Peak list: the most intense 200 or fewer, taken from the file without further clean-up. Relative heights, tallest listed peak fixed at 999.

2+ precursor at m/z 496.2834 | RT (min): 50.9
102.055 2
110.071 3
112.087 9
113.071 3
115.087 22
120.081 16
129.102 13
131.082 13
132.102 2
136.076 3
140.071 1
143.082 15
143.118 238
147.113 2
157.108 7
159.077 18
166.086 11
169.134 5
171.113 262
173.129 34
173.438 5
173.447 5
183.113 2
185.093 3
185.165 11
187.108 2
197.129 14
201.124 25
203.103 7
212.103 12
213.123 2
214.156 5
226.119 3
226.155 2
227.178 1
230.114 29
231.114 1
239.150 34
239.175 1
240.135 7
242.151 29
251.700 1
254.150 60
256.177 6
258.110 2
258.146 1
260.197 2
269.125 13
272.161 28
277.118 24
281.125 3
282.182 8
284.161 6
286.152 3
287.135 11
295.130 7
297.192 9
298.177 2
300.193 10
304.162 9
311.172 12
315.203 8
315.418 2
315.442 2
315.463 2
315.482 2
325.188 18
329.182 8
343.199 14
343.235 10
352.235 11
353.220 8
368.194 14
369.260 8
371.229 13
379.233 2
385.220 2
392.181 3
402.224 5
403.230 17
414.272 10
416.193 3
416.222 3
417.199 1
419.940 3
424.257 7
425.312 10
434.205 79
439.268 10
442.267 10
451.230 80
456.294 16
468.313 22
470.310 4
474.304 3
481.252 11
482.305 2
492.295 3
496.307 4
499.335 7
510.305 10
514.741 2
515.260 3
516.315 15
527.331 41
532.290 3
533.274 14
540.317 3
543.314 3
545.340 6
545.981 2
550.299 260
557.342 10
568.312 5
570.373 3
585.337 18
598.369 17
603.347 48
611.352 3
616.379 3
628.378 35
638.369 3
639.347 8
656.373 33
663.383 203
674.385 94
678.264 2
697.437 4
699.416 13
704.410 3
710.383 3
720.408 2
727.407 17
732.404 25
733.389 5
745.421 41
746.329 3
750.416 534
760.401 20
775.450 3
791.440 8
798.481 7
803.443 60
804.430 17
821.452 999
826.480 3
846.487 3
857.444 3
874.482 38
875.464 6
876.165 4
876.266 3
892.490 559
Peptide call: VAASLVREF [very strong]
Theoretical neutral mass: 990.5498 Da
Precursor error: +2.4 ppm
Backbone bonds with an ion: 8 of 8
Protein's organism: Homo sapiens
Observed mass: 990.552 Da
Residues the ladder does not order: none
Assigned peaks: 166.086: y1, 295.130: y2, 451.230: y3, 550.299: y4, 663.383: y5, 750.416: y6, 821.452: y7, 892.490: y8, 171.113: b2, 242.151: b3, 329.182: b4, 442.267: b5, 697.437: b7, 826.480: b8, 277.118: y2-18, 434.205: y3-17, 532.290: y4-18, 533.274: y4-17, 732.404: y6-18, 733.389: y6-17, 803.443: y7-18, 804.430: y7-17, 402.224: y7-18(2+), 874.482: y8-18, 875.464: y8-17, 311.172: b4-18, 424.257: b5-18, 143.118: a2, 214.156: a3, 414.272: a5, 798.481: a8, 115.087: int AA-28, 131.082: int AS-28, 143.082: int AA, 159.077: int AS, 173.129: int SL-28, 183.113: int SL-18, 201.124: int SL, 212.103: int AAS-18, 230.114: int AAS, 254.150: int ASL-18, 256.177: int VR, 272.161: int ASL, 282.182: int SLV-18, 286.152: int RE, 300.193: int SLV, 343.199: int AASL, 369.260: int LVR, 371.229: int ASLV, 385.220: int VRE, 456.294: int SLVR, 102.055: imm. E, 112.087: imm. R-17, 120.081: imm. F

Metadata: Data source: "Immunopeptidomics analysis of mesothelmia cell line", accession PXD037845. In terms of species, the sample is from Homo sapiens. Protease: none. Data were collected on Orbitrap Fusion.